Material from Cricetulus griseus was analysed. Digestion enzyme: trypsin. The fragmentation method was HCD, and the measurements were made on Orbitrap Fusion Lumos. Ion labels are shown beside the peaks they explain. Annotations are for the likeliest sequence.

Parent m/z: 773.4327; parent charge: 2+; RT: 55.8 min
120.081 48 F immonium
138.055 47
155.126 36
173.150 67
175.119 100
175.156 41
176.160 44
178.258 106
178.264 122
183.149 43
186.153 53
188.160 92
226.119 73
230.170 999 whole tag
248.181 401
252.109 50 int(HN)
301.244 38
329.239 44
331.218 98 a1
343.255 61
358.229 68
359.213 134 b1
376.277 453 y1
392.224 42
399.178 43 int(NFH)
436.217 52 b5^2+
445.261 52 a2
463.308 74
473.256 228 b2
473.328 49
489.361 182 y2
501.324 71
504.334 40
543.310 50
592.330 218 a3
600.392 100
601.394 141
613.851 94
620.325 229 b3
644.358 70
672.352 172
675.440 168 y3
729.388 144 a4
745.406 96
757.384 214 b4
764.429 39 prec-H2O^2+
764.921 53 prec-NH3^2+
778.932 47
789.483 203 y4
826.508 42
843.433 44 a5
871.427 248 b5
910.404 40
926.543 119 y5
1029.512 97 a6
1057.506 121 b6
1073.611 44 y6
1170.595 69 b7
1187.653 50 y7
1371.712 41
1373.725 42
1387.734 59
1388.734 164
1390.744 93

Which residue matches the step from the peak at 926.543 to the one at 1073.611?
The gap amounts to 147.068; the matching residue is phenylalanine (F) at residue mass 147.068.

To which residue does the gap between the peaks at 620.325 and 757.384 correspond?
The observed gap, 137.059, agrees with the residue mass of histidine (H), 137.059.

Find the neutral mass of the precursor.
1544.851 Da, i.e. (m/z − 1.00728) × 2.

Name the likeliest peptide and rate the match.
(+229.16)-ENFHNWLK(+229.16)
Estimated confidence: 0.99

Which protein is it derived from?
Transgelin (Tagln2, G3H7Z2), residues 50 to 57.